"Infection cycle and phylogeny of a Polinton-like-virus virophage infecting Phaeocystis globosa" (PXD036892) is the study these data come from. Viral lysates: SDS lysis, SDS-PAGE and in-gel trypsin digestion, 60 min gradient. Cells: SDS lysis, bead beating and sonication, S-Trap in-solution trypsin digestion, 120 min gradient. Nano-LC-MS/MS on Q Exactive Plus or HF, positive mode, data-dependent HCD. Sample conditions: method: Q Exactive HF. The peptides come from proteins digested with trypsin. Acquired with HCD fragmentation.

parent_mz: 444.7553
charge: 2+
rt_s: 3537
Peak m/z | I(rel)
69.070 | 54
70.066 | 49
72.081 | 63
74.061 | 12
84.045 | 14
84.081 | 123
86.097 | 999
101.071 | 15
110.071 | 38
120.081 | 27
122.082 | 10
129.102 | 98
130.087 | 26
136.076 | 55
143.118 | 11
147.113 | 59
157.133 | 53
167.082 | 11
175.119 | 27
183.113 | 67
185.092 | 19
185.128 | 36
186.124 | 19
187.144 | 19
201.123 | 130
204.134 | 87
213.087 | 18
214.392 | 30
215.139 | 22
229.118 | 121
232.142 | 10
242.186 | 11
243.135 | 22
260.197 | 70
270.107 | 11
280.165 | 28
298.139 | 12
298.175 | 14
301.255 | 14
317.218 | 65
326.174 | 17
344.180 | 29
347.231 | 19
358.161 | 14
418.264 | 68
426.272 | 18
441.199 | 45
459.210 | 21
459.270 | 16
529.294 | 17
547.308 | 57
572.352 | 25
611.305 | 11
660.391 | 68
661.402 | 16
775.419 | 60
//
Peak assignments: T immonium at 74.06, E-H2O immonium at 84.05, K-NH3 immonium at 84.08, L/I immonium at 86.10, y1-H2O at 129.10, y1-NH3 at 130.09, y1 at 147.11, y2-H2O at 186.12, int(TL-CO) at 187.14, a2 at 201.12, y2 at 204.13, int(TL) at 215.14, b2 at 229.12, int(IE) at 243.14, y3 at 317.22, int(IET-H2O) at 326.17, int(IET) at 344.18, int(DIE) at 358.16, y4 at 418.26, int(DIET) at 459.21, y5-H2O at 529.29, y5 at 547.31, y6 at 660.39, y7 at 775.42
Candidates, best first:
1. IDIETLGK - high, 99%
Modified residues: none
Calculated monoisotopic mass: 887.4964 Da
Measured neutral mass: 887.496 Da
Order not fixed by the main ion series: none